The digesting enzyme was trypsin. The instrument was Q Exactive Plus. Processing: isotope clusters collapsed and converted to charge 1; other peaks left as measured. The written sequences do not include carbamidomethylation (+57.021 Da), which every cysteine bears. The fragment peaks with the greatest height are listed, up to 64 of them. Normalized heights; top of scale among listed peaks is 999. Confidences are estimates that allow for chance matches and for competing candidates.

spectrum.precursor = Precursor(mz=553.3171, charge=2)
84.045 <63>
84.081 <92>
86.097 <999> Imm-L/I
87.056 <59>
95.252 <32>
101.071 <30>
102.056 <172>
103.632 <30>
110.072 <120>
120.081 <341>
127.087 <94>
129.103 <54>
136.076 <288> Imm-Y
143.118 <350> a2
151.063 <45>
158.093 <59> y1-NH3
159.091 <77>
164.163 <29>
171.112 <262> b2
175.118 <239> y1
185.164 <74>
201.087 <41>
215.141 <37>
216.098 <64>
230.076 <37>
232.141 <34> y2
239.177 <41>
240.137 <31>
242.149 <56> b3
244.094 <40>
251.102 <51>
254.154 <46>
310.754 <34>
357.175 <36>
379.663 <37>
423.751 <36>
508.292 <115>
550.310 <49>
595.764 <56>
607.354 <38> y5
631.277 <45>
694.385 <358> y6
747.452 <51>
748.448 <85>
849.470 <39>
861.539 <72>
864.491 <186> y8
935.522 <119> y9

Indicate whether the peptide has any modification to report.
No, none.

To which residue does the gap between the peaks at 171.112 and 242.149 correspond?
Spacing 71.037 -> alanine (A), residue mass 71.037.

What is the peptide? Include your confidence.
GLAGLSVLYGR (prob. 90%)